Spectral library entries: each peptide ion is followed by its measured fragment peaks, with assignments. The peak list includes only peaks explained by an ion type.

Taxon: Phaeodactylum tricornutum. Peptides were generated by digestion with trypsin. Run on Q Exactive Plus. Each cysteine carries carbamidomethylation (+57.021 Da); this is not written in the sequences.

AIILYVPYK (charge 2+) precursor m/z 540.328
84.081 <573> <immonium K-NH3>
86.097 <9999> <immonium L/I>
129.102 <823> <y1-H2O+>
130.086 <317> <y1-NH3+>
136.075 <1031> <immonium Y>
147.112 <1262> <y1+>
157.133 <5322> <a2+>
185.128 <2522> <b2+>
197.128 <273> <internal-VP>
199.180 <1271> <internal-II-CO>
227.174 <959> <internal-II>
233.128 <920> <internal-PY-CO>
249.158 <299> <internal-LY-CO>
261.123 <1015> <internal-PY>
277.154 <531> <internal-LY>
298.211 <570> <b3+>
310.175 <836> <y2+>
389.217 <260> <y3-H2O+>
390.238 <650> <internal-ILY>
407.228 <5991> <y3+>
506.297 <510> <y4+>
669.358 <978> <y5+>
782.442 <886> <y6+>
895.524 <450> <y7+>
Assignment confidence: 0.99

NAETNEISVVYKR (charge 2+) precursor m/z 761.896
158.092 <6728> <a2+>
169.060 <1359> <b2-NH3+>
175.118 <4855> <y1+>
186.087 <8900> <b2+>
216.097 <1099> <internal-TN>
244.092 <1161> <internal-NE>
298.102 <1103> <b3-NH3+>
303.213 <1133> <y2+>
315.129 <4394> <b3+>
345.139 <1686> <internal-ETN>
416.176 <1069> <b4+>
466.276 <3584> <y3+>
565.345 <2861> <y4+>
604.832 <1067> <y10++>
642.237 <1208> <b6-NH3+>
659.258 <1291> <b6+>
664.412 <1846> <y5+>
669.355 <1006> <y11++>
751.443 <9999> <y6+>
864.527 <6845> <y7+>
993.571 <3847> <y8+>
1107.613 <5263> <y9+>
1191.634 <1152> <y10-NH3+>
1208.660 <7729> <y10+>
1337.701 <2917> <y11+>
Assignment confidence: 0.99